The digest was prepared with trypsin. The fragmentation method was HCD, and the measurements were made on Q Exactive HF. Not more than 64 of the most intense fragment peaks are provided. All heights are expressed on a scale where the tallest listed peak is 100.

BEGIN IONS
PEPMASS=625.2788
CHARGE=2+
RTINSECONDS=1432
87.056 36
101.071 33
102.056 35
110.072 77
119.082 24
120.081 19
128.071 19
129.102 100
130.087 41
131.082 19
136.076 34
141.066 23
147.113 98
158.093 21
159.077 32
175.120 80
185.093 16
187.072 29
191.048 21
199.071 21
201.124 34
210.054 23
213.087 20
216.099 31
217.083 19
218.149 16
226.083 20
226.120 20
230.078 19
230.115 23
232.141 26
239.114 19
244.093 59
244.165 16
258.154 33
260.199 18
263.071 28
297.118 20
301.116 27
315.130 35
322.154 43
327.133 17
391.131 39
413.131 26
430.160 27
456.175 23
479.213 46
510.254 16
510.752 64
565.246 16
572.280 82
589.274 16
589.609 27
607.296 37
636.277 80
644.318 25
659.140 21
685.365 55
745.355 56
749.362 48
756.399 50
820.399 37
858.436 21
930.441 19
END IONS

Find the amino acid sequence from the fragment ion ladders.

The 2+ precursor ion, m/z 625.2788, has neutral mass 1248.543 Da.

y ladder from the C-terminus, baseline water + proton = 19.018:
y1 175.120: +156.102 = R
y2 322.154: +147.034 = M(+15.99)
y4 565.246: +243.092 = a gap consistent with D + Q, or E + N, or G + W
y5 636.277: +71.031 = A
y6 749.362: +113.085 = L/I
y7 820.399: +71.037 = A
Last y ion to whole peptide (MH+): 429.15 = an open gap

b ions, from the N-terminus, starting at a proton (1.007):
b 187.072: +186.065 = a gap consistent with W, or A + D, or E + G
b 301.116: +114.044 = N
b 430.160: +129.044 = E

From these steps alone: <186.065>NEALA<243.092>M[+15.9949]R. Mass does not tell L from I, so L stands for either.

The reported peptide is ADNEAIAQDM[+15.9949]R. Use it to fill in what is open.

Gap 186.065 -> AD (186.064)
Gap 243.092 -> QD (243.086)
The whole peptide comes to 1248.540 Da, against 1248.543 measured.

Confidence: very high
Peak identities: 87.056 -> immonium N; 101.071 -> immonium Q; 102.056 -> immonium E; 158.093 -> y1-NH3; 159.077 -> a2; 175.120 -> y1; 187.072 -> b2; 258.154 -> y2-CH4SO; 297.118 -> int NEA-H2O; 301.116 -> b3; 315.130 -> int NEA; 322.154 -> y2; 391.131 -> int QDM[+15.9949]; 413.131 -> b4-NH3; 430.160 -> b4; 565.246 -> y4; 572.280 -> y5-CH4SO; 636.277 -> y5; 685.365 -> y6-CH4SO; 749.362 -> y6; 756.399 -> y7-CH4SO; 820.399 -> y7